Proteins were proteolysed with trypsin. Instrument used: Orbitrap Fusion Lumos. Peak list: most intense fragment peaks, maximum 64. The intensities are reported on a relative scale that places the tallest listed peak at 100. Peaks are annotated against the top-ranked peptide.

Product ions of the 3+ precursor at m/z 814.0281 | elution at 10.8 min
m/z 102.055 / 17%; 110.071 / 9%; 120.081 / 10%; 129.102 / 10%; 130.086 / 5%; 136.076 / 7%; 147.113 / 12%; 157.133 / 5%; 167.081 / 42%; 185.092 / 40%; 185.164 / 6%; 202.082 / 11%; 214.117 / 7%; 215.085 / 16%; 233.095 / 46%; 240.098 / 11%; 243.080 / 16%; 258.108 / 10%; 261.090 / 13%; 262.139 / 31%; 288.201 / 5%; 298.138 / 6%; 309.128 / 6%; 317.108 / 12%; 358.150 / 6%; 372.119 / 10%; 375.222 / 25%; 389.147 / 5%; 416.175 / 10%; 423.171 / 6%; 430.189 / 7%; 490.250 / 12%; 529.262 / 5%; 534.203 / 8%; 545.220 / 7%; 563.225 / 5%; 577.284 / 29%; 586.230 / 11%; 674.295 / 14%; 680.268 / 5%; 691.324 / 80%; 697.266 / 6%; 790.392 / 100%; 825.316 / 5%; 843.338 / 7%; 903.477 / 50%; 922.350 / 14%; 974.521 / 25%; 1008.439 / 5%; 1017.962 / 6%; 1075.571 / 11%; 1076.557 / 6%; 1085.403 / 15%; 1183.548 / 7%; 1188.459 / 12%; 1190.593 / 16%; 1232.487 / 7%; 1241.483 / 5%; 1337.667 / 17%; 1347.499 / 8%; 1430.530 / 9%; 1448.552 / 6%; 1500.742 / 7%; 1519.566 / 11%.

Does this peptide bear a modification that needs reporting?
No modifications to list.

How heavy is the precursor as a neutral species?
It is 2439.062 Da, since (m/z − 1.00728) × 3 gives that value.

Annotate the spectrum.
147.113: y1 +K, 262.139: y2 +D, 375.222: y3 +L, 490.250: y4 +D, 577.284: y5 +S, 691.324: y6 +N, 790.392: y7 +V, 903.477: y8 +I, 974.521: y9 +A, 1075.571: y10 +T, 1190.593: y11 +D, 1337.667: y12 +F, 1500.742: y13 +Y, 261.090: b2 +EM, 129.102: y1-H2O, 130.086: y1-NH3, 674.295: y6-NH3, 243.080: b2-H2O, 372.119: b3-H2O, 922.350: b8-H2O, 1085.403: b9-H2O, 1232.487: b10-H2O, 1347.499: b11-H2O, 1448.552: b12-H2O, 1519.566: b13-H2O, 102.055: a1, 233.095: a2, 202.082: int(NS), 214.117: int(VN), 240.098: int(EQ-H2O), 258.108: int(EQ), 309.128: int(NGH), 317.108: int(NSD), 358.150: int(GHY), 389.147: int(MEQ), 416.175: int(VNSD), 423.171: int(NNGH), 430.189: int(NSDL), 563.225: int(HYFD), 110.071: Imm-H, 120.081: Imm-F, 136.076: Imm-Y

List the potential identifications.
EMEQNNGHYFDTAIVNSDLDK
Match confidence: secure, 99%

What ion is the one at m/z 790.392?
The peak at m/z 790.392 is assigned to y7, which represents the last 7 residues (VNSDLDK), charge 1+.

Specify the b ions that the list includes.
b2.

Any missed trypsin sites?
No site was missed.